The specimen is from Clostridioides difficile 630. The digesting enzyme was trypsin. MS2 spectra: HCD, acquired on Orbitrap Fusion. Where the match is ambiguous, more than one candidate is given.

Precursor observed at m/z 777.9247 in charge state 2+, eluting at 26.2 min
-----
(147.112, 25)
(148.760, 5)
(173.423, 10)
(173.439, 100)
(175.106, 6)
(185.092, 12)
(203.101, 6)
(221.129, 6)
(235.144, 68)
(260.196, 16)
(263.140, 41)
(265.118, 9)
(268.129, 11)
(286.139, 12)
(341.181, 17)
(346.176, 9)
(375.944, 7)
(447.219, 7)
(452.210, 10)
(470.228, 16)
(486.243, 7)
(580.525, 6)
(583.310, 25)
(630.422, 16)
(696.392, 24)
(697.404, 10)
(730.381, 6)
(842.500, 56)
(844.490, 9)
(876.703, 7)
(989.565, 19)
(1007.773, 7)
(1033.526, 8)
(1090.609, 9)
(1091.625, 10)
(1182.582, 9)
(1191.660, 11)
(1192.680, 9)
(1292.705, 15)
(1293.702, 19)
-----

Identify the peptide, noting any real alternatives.
VYTTTFPDKEIIK
Confidence: secure, 99%

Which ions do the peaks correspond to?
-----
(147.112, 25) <y1>
(148.760, 5) <unknown>
(173.423, 10) <unknown>
(173.439, 100) <unknown>
(175.106, 6) <int. TT-CO>
(185.092, 12) <int. TT-H2O>
(203.101, 6) <int. TT>
(221.129, 6) <unknown>
(235.144, 68) <a2>
(260.196, 16) <y2>
(263.140, 41) <b2>
(265.118, 9) <int. YT>
(268.129, 11) <unknown>
(286.139, 12) <unknown>
(341.181, 17) <int. PDK>
(346.176, 9) <b3-H2O>
(375.944, 7) <unknown>
(447.219, 7) <b4-H2O>
(452.210, 10) <unknown>
(470.228, 16) <unknown>
(486.243, 7) <unknown>
(580.525, 6) <unknown>
(583.310, 25) <int. PDKEI>
(630.422, 16) <y5>
(696.392, 24) <int. PDKEII>
(697.404, 10) <unknown>
(730.381, 6) <unknown>
(842.500, 56) <y7>
(844.490, 9) <unknown>
(876.703, 7) <unknown>
(989.565, 19) <y8>
(1007.773, 7) <unknown>
(1033.526, 8) <unknown>
(1090.609, 9) <y9>
(1091.625, 10) <unknown>
(1182.582, 9) <b10>
(1191.660, 11) <y10>
(1192.680, 9) <unknown>
(1292.705, 15) <y11>
(1293.702, 19) <y11 isotope>
-----

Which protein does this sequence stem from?
GTP cyclohydrolase 1 type 2 homolog (CD630_06720, Q189L6), residues 30 to 42.

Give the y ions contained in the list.
y1, y2, y5, y7, y8, y9, y10 and y11.

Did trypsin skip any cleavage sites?
Yes, 1: after K9.